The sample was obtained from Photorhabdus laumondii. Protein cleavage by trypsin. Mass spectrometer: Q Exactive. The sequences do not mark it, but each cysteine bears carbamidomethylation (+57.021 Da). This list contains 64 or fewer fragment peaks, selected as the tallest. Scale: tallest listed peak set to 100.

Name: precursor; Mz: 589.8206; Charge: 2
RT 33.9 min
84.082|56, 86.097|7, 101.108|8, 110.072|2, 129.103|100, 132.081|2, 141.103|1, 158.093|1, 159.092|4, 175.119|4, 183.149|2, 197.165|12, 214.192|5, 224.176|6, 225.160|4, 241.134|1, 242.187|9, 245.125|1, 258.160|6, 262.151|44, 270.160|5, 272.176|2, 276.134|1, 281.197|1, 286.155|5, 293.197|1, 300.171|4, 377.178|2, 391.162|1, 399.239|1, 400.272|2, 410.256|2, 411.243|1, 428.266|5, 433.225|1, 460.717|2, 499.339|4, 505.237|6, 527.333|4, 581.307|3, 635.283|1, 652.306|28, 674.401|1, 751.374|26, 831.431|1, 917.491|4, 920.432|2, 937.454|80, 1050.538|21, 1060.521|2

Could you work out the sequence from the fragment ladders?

Neutral mass 1177.627 Da (precursor m/z 589.8206, 2+).

y ladder, starting at 19.018 for water plus a proton, read from the C-terminus:
y1 175.119: +156.101 = R
y2 262.151: +87.032 = S
y3 377.178: +115.027 = D
y4 505.237: +128.059 = Q
y5 652.306: +147.069 = F
y6 751.374: +99.068 = V
y7 937.454: +186.080 = W
y8 1050.538: +113.084 = L/I
Step from the last y ion to MH+: 128.10 = K

b ladder (N-terminus first), start = proton (1.007):
b2 242.187: +241.180 = possibly K + L/I (order not shown)
b3 428.266: +186.079 = W
b4 527.333: +99.067 = V
b5 674.401: +147.068 = F
b7 917.491: +243.090 = possibly D + Q, or E + N, or G + W (order not shown)
Whole peptide (MH+, less water) minus the last b ion: 243.13 = possibly D + K, or R + S (order not shown)

The matching peptide is KIWVFQDSR; 1177.624 Da is its calculated mass. The steps do not tell L from I, so the letters chosen there are not shown by the ladders.

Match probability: 0.99
Identified fragments:
* 175.119 = y1 +R
* 262.151 = y2 +S
* 377.178 = y3 +D
* 505.237 = y4 +Q
* 652.306 = y5 +F
* 751.374 = y6 +V
* 937.454 = y7 +W
* 1050.538 = y8 +I
* 242.187 = b2 +KI
* 428.266 = b3 +W
* 527.333 = b4 +V
* 674.401 = b5 +F
* 917.491 = b7 +QD
* 158.093 = y1-NH3
* 245.125 = y2-NH3
* 635.283 = y5-NH3
* 920.432 = y7-NH3
* 460.717 = y7-NH3²⁺
* 224.176 = b2-H2O
* 225.160 = b2-NH3
* 410.256 = b3-H2O
* 411.243 = b3-NH3
* 101.108 = a1
* 214.192 = a2
* 400.272 = a3
* 499.339 = a4
* 581.307 = prec-NH3²⁺
* 258.160 = internal WV-CO
* 272.176 = internal IW-CO
* 276.134 = internal FQ
* 286.155 = internal WV
* 300.171 = internal IW
* 391.162 = internal FQD
* 399.239 = internal IWV
* 433.225 = internal WVF
* 84.082 = K-NH3 immonium
* 86.097 = L/I immonium
* 159.092 = W immonium